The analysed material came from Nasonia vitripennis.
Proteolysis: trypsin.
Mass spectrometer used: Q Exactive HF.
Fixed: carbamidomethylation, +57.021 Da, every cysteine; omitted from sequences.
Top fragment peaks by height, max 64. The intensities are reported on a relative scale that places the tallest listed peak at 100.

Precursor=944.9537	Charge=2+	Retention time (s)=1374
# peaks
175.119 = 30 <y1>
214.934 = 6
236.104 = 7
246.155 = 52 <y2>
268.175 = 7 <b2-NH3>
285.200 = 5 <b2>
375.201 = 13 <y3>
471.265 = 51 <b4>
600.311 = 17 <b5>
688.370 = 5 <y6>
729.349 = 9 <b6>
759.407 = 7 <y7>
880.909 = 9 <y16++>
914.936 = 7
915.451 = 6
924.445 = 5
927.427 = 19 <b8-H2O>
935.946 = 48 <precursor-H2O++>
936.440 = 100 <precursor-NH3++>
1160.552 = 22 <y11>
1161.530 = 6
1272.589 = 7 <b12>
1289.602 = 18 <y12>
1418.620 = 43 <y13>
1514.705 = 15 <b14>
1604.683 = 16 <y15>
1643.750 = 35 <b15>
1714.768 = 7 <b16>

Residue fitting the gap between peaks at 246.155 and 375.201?
That is a gap of 129.046, so it matches glutamate (E) (residue mass 129.043).

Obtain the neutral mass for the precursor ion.
By the relation M = (m/z − 1.00728) × 2, M is 1887.893 Da.

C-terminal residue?
Arginine (R).

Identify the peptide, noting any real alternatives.
KRADEESENAAALEEAR (99%)

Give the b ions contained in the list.
b2, b4, b5, b6, b12, b14, b15 and b16.

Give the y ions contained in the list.
y1, y2, y3, y6, y7, y11, y12, y13, y15 and y16.

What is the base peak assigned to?
The ion precursor-NH3++ accounts for m/z 936.440: the whole peptide after loss of ammonia.